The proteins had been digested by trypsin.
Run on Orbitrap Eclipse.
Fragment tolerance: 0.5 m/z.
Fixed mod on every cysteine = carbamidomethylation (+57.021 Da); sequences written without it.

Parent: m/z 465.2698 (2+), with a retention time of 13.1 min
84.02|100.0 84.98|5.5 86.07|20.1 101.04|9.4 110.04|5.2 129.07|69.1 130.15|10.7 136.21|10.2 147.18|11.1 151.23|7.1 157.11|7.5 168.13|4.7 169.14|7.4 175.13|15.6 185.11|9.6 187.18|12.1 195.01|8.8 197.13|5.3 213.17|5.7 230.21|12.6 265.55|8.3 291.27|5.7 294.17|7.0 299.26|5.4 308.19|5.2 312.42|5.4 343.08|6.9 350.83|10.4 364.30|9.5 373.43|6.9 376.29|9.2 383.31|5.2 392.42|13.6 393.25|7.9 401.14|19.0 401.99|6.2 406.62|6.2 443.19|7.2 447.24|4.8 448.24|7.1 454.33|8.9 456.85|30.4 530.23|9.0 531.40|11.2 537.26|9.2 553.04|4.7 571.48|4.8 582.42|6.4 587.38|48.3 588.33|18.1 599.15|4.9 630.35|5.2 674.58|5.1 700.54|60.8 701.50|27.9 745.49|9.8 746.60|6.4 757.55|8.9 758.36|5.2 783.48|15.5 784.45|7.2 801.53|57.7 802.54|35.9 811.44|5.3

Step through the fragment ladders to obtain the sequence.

The precursor is at m/z 465.2698, its charge is 2+, and its neutral mass is 928.525 Da.

y ladder as read from the C-terminus, with water plus a proton (19.018) as the base:
y1 175.13: +156.11 = R
y3 393.25: +218.12 = a gap that may be A + F, or A + M(+15.99), or M + S (this step gives no order)
y4 530.23: +136.98 = H
y5 587.38: +57.15 = G
y6 700.54: +113.16 = L/I
y7 801.53: +100.99 = T
Interval from the last y ion to the full peptide (MH+): 128.00 = K/Q

b ions in order from the N-terminus, measured from a proton (1.007):
b2 230.21: +229.20 = a gap that may be D + N, or K/Q + T (this step gives no order)
b 537.26: +307.05 = a gap that may be C(+57.02) + F, or C(+57.02) + M(+15.99) (this step gives no order)
Delta mass, final b ion to full peptide (MH+ minus water): 374.26 = a stretch of undetermined residues

Putting the steps together: (K/Q)TLGH{218.12}R. This is not a full sequence. Leu and Ile weigh the same, so both are written L.

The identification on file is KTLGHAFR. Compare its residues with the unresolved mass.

- AF: calculated 218.106, observed 218.12
Whole peptide: calculated 928.524 Da, measured 928.525.

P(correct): 99%
Fragment matches: 175.13 y1 +R, 393.25 y3 +AF, 530.23 y4 +H, 587.38 y5 +G, 294.17 y5++, 700.54 y6 +L, 350.83 y6++, 801.53 y7 +T, 230.21 b2 +KT, 537.26 b5 +LGH, 157.11 y1-H2O, 376.29 y3-NH3, 783.48 y7-H2O, 392.42 y7-H2O++, 213.17 b2-NH3, 383.31 b4-NH3, 101.04 a1, 86.07 immonium L/I, 110.04 immonium H, 588.33 y5 13C, 701.50 y6 13C, 802.54 y7 13C